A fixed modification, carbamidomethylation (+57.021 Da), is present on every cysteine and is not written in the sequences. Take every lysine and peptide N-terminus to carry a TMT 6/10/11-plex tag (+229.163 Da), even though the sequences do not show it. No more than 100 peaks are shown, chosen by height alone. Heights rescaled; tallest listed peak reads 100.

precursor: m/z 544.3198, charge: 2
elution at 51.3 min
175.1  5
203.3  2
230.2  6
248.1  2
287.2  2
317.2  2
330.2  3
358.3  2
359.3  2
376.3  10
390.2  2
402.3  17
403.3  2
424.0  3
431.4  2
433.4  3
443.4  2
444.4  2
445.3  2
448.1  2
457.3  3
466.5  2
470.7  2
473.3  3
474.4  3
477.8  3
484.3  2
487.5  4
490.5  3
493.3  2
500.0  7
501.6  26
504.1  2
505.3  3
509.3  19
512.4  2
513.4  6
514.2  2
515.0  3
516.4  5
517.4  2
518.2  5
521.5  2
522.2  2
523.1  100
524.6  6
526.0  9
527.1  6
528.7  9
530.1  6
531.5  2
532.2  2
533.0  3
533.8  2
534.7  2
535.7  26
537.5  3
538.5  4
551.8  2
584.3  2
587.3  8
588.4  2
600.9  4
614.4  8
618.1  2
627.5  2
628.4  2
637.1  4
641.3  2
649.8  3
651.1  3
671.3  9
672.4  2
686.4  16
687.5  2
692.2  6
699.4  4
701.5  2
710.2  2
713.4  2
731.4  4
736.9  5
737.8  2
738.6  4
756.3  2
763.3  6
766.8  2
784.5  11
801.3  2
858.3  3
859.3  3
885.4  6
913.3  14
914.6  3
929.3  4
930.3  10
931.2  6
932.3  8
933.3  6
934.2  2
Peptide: GDVIGLER (99%)
Formula: C44[13C]4H83N12[15N]O15
Calculated monoisotopic mass: 1086.6236 Da
Mass error: +1.3 ppm
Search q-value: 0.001
Protein's organism: Homo sapiens
Measured neutral mass: 1086.625 Da
Stretches of unproven order: G1-D2
Fragment annotation:
- y1+, 175.1
- y4+, 474.4
- y5+, 587.3
- y6+, 686.4
- b2+, 402.3
- b4+, 614.4
- b5+, 671.3
- b6+, 784.5
- b7+, 913.3
- a3+, 473.3
- b2+ isotope, 403.3
- y5+ isotope, 588.4
- b5+ isotope, 672.4
- y6+ isotope, 687.5

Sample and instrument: The sample analysed here came from Homo sapiens. Conditions of this sample: run type: fraction series; material: hiPSC-derived pancreatic endocrine cells and adult pancreatic islets (mixed in TMT pool); extract: basic pH reversed-phase peptide fraction. Cleavage enzyme: trypsin. Run on Orbitrap Fusion, fragmented with CID. The fragment scans are low resolution (about ±0.5 m/z).